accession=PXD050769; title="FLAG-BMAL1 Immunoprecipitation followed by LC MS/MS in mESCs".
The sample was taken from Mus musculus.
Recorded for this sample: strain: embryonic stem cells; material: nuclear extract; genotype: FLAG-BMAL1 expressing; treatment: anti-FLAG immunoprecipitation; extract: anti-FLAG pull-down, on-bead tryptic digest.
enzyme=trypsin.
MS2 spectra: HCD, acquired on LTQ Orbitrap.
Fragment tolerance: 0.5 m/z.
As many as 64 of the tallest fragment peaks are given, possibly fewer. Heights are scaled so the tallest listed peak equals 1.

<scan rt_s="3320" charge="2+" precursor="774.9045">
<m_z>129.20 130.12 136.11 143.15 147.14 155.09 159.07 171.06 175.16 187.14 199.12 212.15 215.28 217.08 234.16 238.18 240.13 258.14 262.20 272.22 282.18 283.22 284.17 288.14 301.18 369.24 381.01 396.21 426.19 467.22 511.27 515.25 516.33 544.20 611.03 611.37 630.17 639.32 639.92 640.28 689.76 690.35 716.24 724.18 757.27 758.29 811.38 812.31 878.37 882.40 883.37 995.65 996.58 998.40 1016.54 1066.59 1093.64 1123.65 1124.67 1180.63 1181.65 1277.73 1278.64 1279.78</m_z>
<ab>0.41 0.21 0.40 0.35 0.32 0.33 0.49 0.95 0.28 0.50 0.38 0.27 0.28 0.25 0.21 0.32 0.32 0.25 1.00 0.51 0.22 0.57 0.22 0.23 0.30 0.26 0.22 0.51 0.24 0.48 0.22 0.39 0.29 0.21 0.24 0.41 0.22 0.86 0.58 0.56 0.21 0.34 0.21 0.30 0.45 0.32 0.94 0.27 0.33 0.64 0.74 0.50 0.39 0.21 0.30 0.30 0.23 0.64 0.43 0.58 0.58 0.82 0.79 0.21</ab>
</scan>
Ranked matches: {"VATPGGALASISFDSR": 0.99}
PTMs: none
Mass error: +0.0 ppm
Intensity explained: 44%
Bonds covered: 11 of 15
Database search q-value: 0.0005
Protein match: Chromatin target of PRMT1 (Chtop, A0AA74KT39)
Organism: Mus musculus
Residues the ladder does not order: V1-A2, S10-I11, S12-D14
Fragment matches: 143.15 [a2], 171.06 [b2], 175.16 [y1], 262.20 [y2], 272.22 [b3], 369.24 [b4], 426.19 [b5], 611.37 [y5], 639.32 [y13++], 689.76 [y14++], 811.38 [y7], 812.31 [y7 isotope], 882.40 [y8], 995.65 [y9], 996.58 [y9 isotope], 1066.59 [y10], 1123.65 [y11], 1124.67 [y11 isotope], 1180.63 [y12], 1277.73 [y13], 1278.64 [y13 isotope]